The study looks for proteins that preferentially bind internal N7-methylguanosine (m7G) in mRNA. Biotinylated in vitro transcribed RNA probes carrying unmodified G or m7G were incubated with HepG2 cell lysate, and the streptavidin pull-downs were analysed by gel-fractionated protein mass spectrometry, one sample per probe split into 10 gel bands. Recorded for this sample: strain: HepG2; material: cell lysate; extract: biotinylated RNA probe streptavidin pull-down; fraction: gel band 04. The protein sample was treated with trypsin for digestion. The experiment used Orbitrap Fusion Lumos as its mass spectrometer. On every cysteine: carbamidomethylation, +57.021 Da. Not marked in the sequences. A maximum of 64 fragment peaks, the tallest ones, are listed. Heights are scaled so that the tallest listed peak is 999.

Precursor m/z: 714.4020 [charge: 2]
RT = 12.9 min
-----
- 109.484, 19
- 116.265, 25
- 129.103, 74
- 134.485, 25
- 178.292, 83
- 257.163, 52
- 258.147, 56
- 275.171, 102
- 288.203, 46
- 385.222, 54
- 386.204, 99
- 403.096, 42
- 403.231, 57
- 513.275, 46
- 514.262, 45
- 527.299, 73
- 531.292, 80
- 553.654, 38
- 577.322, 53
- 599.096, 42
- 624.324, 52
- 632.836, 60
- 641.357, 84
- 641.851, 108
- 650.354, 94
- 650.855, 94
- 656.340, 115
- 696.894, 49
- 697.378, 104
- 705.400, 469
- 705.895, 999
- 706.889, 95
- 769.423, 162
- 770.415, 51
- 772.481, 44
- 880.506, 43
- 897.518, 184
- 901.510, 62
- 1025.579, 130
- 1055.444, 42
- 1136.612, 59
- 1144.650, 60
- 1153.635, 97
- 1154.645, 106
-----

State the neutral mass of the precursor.
M = (m/z − 1.00728) × 2 = 1426.789 Da.

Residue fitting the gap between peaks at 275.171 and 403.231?
A difference of 128.060 is observed; it matches glutamine (Q), residue mass 128.059.

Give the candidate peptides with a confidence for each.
{"QRLEELKQQQK": "98%"}

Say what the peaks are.
275.171: y2 +QK | 403.231: y3 +Q | 531.292: y4 +Q | 901.510: y7 +ELK | 527.299: b4 | 656.340: b5 +E | 769.423: b6 +L | 897.518: b7 +K | 1025.579: b8 +Q | 1153.635: b9 +Q | 577.322: b9^2 | 641.357: b10^2 +Q | 129.103: y1-18 | 257.163: y2-18 | 258.147: y2-17 | 385.222: y3-18 | 386.204: y3-17 | 514.262: y4-17 | 1136.612: b9-17 | 632.836: b10-17^2 | 705.400: p-18^2 | 705.895: p-17^2 | 1154.645: b9 iso1

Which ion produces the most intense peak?
The ion at m/z 705.895 is p-17^2, corresponding to the whole peptide after loss of ammonia.

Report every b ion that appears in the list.
b4, b5, b6, b7, b8, b9 and b10.